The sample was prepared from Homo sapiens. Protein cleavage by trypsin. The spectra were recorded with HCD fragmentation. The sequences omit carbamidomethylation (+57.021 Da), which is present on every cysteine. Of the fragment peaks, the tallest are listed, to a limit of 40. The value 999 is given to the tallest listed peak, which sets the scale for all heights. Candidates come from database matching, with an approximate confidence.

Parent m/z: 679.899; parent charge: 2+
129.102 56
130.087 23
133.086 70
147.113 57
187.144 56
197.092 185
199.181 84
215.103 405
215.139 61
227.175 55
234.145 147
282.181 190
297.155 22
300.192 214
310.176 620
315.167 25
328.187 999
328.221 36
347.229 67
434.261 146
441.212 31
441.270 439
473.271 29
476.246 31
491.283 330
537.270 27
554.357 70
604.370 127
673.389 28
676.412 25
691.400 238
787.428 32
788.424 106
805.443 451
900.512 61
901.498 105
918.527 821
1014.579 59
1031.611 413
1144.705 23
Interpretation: [Acetyl]-ATLILNSIGSLSK
Assignment confidence: 0.99
Molecular formula: C60H107N15O20; Bonds covered: 11 of 12; Protein match: Transcription factor 19 (TCF19, Q9Y242); Position in protein: 172-184; Protein's organism: Homo sapiens; Observed mass: 1357.783 Da; Residues whose order the peaks leave open: A1-T2
Assignments:
147.113	y1+
234.145	y2+
347.229	y3+
434.261	y4+
491.283	y5+
604.370	y6+
691.400	y7+
805.443	y8+
918.527	y9+
1031.611	y10+
1144.705	y11+
215.103	b2+
328.187	b3+
441.270	b4+
554.357	b5+
129.102	y1-H2O+
130.087	y1-NH3+
473.271	y5-H2O+
673.389	y7-H2O+
787.428	y8-H2O+
900.512	y9-H2O+
901.498	y9-NH3+
1014.579	y10-NH3+
197.092	b2-H2O+
310.176	b3-H2O+
300.192	a3+
187.144	int. TL-CO
199.181	int. LI-CO
215.139	int. TL
227.175	int. LI
297.155	int. LNS-H2O
315.167	int. LNS
328.221	int. TLI